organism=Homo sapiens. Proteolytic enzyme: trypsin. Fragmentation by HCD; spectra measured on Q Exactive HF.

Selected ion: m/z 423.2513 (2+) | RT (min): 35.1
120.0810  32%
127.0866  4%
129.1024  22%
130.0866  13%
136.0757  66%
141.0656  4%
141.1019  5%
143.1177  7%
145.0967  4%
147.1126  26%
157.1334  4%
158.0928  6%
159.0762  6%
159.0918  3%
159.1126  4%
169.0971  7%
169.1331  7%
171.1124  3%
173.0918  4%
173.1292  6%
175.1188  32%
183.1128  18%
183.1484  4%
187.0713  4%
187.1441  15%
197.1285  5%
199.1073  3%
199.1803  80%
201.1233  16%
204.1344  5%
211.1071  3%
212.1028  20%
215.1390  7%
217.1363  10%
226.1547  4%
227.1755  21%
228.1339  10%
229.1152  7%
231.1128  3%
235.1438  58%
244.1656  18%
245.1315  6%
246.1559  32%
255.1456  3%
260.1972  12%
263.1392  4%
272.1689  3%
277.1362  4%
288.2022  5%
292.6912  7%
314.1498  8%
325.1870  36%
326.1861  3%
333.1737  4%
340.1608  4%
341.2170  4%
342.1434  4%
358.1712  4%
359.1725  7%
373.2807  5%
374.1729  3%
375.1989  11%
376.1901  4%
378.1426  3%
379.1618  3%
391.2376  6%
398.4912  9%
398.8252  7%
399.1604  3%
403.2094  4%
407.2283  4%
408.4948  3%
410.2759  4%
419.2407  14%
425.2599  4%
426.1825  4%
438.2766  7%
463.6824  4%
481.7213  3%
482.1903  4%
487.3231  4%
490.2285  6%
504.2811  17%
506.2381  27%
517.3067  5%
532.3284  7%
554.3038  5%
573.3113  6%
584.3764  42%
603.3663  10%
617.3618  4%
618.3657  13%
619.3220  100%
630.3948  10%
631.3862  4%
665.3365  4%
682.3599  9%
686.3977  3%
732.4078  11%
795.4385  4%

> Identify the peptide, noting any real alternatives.
1. LILMEAR, high, 98%

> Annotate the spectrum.
619.3220 is y5 | 199.1803 is a2 | 175.1188 is y1 | 246.1559 is y2 | 506.2381 is y4 | 227.1755 is b2 | 732.4078 is y6 | 375.1989 is y3 | 158.0928 is y1-NH3 | 358.1712 is y3-NH3 | 374.1729 is int. LME

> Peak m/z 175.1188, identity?
m/z 175.1188 corresponds to y1, i.e. the last residue (R), charge 1+.

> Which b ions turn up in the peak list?
b2.